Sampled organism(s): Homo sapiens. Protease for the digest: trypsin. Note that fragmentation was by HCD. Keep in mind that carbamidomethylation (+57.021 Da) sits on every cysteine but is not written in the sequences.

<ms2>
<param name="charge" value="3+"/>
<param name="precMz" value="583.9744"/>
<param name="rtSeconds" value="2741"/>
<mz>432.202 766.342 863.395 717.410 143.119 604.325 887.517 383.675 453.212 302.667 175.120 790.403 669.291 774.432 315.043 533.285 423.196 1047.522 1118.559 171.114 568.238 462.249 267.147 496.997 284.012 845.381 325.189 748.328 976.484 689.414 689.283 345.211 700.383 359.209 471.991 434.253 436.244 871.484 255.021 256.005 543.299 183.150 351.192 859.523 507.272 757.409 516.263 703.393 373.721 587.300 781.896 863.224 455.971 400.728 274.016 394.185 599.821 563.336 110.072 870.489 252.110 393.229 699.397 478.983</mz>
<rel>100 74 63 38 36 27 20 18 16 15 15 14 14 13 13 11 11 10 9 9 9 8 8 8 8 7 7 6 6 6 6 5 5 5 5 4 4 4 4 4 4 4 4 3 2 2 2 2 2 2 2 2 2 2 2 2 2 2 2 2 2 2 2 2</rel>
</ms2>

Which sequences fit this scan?
GLPLNHAALPPTDYDR
Match probability: 99%

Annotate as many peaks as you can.
- y1 +R, 175.12
- y3 +YD, 453.21
- y4 +D, 568.24
- y5 +T, 669.29
- y6 +P, 766.34
- y6²⁺, 383.68
- y7 +P, 863.40
- y7²⁺, 432.20
- y8 +L, 976.48
- y9 +A, 1047.52
- y10 +A, 1118.56
- y14²⁺, 790.40
- b2 +GL, 171.11
- b7, 703.39
- b8 +A, 774.43
- b9 +L, 887.52
- y6-H2O, 748.33
- y7-H2O, 845.38
- y7-H2O²⁺, 423.20
- y14-NH3²⁺, 781.90
- b8-NH3, 757.41
- b9-NH3, 870.49
- a2, 143.12
- a9, 859.52
- int(NH), 252.11
- int(PLN), 325.19
- int(HAAL), 393.23
- int(NHAA), 394.19
- int(PLNH), 462.25
- int(PLNHA), 533.29
- int(PLNHAA), 604.33
- int(PPTDYD), 689.28
- imm H, 110.07

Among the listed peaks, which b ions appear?
b2, b7, b8 and b9.

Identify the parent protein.
Nuclear receptor subfamily 5 group A member 2 (NR5A2, O00482), residues 222 to 237.

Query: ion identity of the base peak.
m/z 432.202 is due to y7²⁺, that is, the last 7 residues (PPTDYDR), charge 2+.